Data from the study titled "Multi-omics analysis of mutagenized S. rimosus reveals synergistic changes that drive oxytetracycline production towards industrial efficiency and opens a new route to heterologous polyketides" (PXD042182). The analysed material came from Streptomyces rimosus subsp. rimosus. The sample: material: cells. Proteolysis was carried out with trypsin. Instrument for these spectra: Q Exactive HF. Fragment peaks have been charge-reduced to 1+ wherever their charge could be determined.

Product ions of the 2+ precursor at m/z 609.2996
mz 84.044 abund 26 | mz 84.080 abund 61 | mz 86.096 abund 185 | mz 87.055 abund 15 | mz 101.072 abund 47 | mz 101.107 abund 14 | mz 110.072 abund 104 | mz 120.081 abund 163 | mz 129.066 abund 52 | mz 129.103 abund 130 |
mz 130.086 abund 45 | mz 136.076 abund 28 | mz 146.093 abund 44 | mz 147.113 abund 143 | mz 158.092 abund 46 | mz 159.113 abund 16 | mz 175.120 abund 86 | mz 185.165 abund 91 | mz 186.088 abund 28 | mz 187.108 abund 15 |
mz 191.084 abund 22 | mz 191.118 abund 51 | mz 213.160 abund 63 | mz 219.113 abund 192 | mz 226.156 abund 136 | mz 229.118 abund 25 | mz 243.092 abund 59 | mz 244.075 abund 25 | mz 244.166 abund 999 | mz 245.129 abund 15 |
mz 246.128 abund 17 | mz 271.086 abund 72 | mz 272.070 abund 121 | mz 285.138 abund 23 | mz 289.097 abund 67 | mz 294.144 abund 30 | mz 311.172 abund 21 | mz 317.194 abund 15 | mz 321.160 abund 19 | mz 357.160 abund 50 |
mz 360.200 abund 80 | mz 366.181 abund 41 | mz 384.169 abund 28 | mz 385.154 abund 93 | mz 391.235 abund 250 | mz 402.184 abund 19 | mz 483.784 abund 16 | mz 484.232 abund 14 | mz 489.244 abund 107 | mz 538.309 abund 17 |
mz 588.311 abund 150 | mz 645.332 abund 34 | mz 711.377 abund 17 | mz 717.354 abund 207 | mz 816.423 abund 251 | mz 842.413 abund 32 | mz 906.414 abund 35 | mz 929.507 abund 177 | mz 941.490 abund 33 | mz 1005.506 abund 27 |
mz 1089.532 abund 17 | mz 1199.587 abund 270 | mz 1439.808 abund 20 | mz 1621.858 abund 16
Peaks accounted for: 175.120 y1 +R | 360.200 y3 +GQ | 489.244 y4 +E | 588.311 y5 +V | 717.354 y6 +E | 816.423 y7 +V | 929.507 y8 +I | 1089.532 y9 +C[+57.0215] | 289.097 b2 +QC[+57.0215] | 402.184 b3 +I | 158.092 y1-NH3 | 271.086 b2-H2O | 272.070 b2-NH3 | 384.169 b3-H2O | 385.154 b3-NH3 | 101.072 a1 | 84.044 imm E-H2O | 86.096 imm L/I
Plausible peptides:
1. QC[+57.0215]IVEVEGQR, almost certain, 99%
Mods: carbamidomethylation on C2
Molecular formula: C49H84N16O18S
Calculated monoisotopic mass: 1216.5870 Da
Share of listed intensity explained: 33%
Bonds covered: 8 of 9
Neutral mass: 1216.585 Da
Residues whose order the peaks leave open: G8-Q9